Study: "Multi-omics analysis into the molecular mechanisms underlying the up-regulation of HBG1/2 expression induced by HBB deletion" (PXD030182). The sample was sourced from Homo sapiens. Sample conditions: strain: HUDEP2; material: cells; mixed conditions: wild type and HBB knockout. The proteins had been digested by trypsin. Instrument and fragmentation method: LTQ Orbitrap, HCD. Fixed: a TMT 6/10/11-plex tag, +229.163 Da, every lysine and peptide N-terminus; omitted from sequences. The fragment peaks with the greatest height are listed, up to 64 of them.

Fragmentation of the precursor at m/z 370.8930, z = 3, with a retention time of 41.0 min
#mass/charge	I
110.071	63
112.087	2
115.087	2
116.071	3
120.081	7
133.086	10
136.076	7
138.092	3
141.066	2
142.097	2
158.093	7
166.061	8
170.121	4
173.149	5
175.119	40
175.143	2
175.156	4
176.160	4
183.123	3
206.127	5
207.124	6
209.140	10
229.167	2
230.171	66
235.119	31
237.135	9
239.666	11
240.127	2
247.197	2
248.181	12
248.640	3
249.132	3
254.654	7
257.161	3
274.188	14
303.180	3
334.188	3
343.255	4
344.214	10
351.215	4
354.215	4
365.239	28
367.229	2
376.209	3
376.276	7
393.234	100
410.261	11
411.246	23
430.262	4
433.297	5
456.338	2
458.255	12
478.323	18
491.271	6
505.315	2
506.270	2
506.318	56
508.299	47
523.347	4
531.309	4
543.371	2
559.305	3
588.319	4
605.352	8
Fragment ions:
m/z 175.119: y1
m/z 274.188: y2
m/z 411.246: y3
m/z 206.127: y3^2+
m/z 508.299: y4
m/z 254.654: y4^2+
m/z 605.352: y5
m/z 303.180: y5^2+
m/z 393.234: b1
m/z 506.318: b2
m/z 158.093: y1-17
m/z 257.161: y2-17
m/z 491.271: y4-17
m/z 365.239: a1
m/z 478.323: a2
m/z 207.124: internal-PH-28
m/z 209.140: internal-HV-28
m/z 235.119: internal-PH
m/z 237.135: internal-HV
m/z 334.188: internal-PHV
m/z 110.071: Imm-H
m/z 112.087: Imm-R-17
m/z 136.076: Imm-Y
m/z 230.171: tag ion
Assignment: YIPPHVR
Posterior probability: 99%
Close rivals: none close
Modifications: only the fixed ones
Precursor mass error: +2.1 ppm
Intensity explained: 75%
Bonds covered: 6 of 6
Species: Homo sapiens
Measured neutral mass: 1109.657 Da